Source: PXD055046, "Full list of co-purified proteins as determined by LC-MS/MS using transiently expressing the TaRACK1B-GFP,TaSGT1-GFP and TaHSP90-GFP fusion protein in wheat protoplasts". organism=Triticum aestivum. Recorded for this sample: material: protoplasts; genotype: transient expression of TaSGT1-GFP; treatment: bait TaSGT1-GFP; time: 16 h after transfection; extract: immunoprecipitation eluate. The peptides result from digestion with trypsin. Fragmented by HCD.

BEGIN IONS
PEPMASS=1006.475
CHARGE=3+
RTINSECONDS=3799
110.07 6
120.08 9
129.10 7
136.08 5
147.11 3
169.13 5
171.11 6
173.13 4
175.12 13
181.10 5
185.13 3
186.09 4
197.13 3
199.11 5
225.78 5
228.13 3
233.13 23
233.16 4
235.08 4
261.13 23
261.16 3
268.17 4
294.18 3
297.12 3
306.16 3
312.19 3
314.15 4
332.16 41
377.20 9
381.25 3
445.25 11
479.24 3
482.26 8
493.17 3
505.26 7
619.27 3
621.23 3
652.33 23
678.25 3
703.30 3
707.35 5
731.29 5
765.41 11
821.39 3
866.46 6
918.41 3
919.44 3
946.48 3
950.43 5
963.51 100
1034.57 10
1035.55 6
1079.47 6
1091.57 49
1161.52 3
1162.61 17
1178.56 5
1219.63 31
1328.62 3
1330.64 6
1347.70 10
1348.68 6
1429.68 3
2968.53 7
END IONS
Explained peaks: {"immonium F": 120.08, "int PT-CO": 171.11, "y(1)": 175.12, "int PT-H2O": 181.10, "int IA": 185.13, "int QG": 186.09, "b(2)-CH4SO": 197.13, "int PT": 199.11, "a(2)": 233.13, "int SM[+15.9949]": 235.08, "b(2)": 261.13, "int LF": 261.16, "b(3)-CH4SO": 268.17, "int PTI-H2O": 294.18, "y(2)": 306.16, "int PTI": 312.19, "b(3)-H2O": 314.15, "b(3)": 332.16, "y(3)": 377.20, "b(4)-CH4SO": 381.25, "b(4)": 445.25, "y(8)²⁺": 482.26, "y(4)": 505.26, "y(5)": 652.33, "b(6)": 707.35, "y(6)": 765.41, "b(7)": 821.39, "y(7)": 866.46, "y(8)-NH3": 946.48, "b(8)": 950.43, "y(8)": 963.51, "b(9)": 1079.47, "y(10)": 1091.57, "b(10)-NH3": 1161.52, "y(11)": 1162.61, "y(12)": 1219.63, "y(13)": 1347.70}
Sequence: M[+15.9949]IALFDNEEVGSNSM[+15.9949]QGAGAPTIFQAMR [strong]
Modified residues: oxidation on M1 and oxidation on M15 | Formula: C127H201N35O44S3 | Calculated monoisotopic mass: 3016.3729 Da | Intensity explained: 80% | Cleavages seen: 19 of 27 | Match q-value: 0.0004